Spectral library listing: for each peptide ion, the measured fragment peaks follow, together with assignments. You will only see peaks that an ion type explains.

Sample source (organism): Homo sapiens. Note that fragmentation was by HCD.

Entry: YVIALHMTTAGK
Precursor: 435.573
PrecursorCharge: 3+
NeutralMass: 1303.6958
mzs: [110.072, 129.102, 130.087, 136.076, 147.113, 157.134, 185.129, 204.135, 235.145, 263.139, 284.198, 373.187, 429.729, 429.899, 465.249, 477.271, 521.790, 571.326, 608.309, 745.368, 858.448, 929.493]
intensities: [5, 6, 2, 48, 2, 3, 9, 2, 62, 16, 3, 14, 18, 3, 26, 2, 100, 23, 15, 11, 8, 5]
assignment: ["imm. H", "y1-H2O", "y1-NH3", "imm. Y", "y1", "int IA-CO", "int IA", "y2", "a2", "b2", "int VIA", "y7++", "y8++", "precursor-NH3+++", "b8++", "y5", "y10++", "y11++", "y6", "y7", "y8", "b8"]
Posterior probability: 99%

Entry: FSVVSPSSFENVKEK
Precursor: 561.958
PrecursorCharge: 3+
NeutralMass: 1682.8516
mzs: [102.056, 120.081, 129.102, 130.086, 147.113, 157.097, 159.113, 171.150, 185.092, 187.108, 199.144, 207.113, 217.098, 235.108, 258.144, 276.155, 316.166, 582.797, 626.311, 746.402, 893.466, 980.505, 1067.536, 1164.585]
intensities: [9, 100, 37, 11, 11, 15, 15, 11, 9, 17, 7, 18, 11, 12, 7, 5, 10, 20, 6, 8, 6, 11, 14, 7]
assignment: ["imm. E", "imm. F", "y1-H2O", "y1-NH3", "y1", "int SP-CO", "int SV-CO", "int VV-CO", "int SP", "int SV", "int VV", "a2", "b2-H2O", "b2", "y2-H2O", "y2", "b3-H2O", "y10++", "y11++", "y6", "y7", "y8", "y9", "y10"]
Posterior probability: 99%